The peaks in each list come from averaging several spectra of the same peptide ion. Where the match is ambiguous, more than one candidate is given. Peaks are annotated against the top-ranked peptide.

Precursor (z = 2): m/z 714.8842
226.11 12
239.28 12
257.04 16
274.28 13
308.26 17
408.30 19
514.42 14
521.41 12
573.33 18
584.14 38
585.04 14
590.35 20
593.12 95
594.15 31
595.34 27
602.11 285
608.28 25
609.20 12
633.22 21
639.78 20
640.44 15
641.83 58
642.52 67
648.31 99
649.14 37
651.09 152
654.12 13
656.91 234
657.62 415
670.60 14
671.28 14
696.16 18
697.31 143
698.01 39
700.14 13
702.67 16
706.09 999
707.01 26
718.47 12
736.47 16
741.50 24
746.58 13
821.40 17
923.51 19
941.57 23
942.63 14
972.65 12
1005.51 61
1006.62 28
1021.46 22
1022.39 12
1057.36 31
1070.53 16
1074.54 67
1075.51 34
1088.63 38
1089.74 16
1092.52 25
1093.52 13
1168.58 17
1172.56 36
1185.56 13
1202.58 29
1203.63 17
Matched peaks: 706.09 is precursor-H2O²⁺; 602.11 is y11-H3PO4²⁺; 651.09 is y11²⁺; 593.12 is b11-H3PO4²⁺; 1074.54 is y10-H3PO4; 1005.51 is y9; 1172.56 is y10; 1075.51 is y10-H3PO4 M+1; 1202.58 is y11-H3PO4; 1006.62 is y9 M+1; 608.28 is y5; 1021.46 is b9; 590.35 is y5-H2O; 923.51 is b9-H3PO4; 1203.63 is y11-H3PO4 M+1; 1070.53 is b10-H3PO4; 609.20 is y5 M+1; 1022.39 is b9 M+1
Potential peptides:
1. KKS[+79.9663]GLVQSLFNK | 0.95
Modifications: phosphorylation on S3
Explained intensity: 52%
Bonds covered: 5 of 11
Order not fixed by the main ion series: G4-Q7, S8-L9, F10-K12

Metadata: Derived from Plasmodium falciparum. Fragmentation was carried out by CID. MS2 resolution: low (0.5 m/z tolerance).